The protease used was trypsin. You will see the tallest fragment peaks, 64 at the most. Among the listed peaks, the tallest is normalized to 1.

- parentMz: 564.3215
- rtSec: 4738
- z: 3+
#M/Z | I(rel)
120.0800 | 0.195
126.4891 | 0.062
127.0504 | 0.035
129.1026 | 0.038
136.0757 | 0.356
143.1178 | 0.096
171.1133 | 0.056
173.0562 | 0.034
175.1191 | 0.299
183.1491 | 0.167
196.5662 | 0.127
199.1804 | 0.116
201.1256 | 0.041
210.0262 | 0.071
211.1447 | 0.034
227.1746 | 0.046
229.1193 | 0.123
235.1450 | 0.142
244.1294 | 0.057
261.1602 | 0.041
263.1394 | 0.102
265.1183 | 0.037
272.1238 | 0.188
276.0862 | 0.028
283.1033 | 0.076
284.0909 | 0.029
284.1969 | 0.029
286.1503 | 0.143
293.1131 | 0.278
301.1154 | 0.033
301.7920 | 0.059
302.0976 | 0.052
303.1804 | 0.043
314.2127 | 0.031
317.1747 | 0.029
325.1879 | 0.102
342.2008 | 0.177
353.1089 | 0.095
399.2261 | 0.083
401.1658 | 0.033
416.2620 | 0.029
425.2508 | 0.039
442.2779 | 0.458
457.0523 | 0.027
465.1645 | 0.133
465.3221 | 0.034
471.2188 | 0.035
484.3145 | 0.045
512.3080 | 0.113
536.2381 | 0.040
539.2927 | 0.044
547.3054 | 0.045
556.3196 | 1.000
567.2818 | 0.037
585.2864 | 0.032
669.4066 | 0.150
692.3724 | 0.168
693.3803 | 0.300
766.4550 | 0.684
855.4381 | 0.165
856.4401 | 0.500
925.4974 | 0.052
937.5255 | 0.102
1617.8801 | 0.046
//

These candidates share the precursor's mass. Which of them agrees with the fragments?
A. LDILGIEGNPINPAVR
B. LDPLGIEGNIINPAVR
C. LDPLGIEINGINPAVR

A, namely LDILGIEGNPINPAVR. In terms of matched b and y ions, the counts are 10 for A, 5 for B and 5 for C.

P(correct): 99%
Annotated peaks: {"internal LG-CO": 143.1178, "internal LG": 171.1133, "y1": 175.1191, "internal PI-CO": 183.1491, "internal IL-CO": 199.1804, "a2": 201.1256, "internal PI": 211.1447, "internal IL": 227.1746, "b2": 229.1193, "internal EGN-H2O": 283.1033, "internal ILG": 284.1969, "internal EGN": 301.1154, "a3": 314.2127, "internal NPI": 325.1879, "b3": 342.2008, "internal DILG": 399.2261, "y4-NH3": 425.2508, "y4": 442.2779, "a5": 484.3145, "b5": 512.3080, "y5-NH3": 539.2927, "y5": 556.3196, "y6": 669.4066, "y7": 766.4550, "b9": 925.4974, "y9": 937.5255}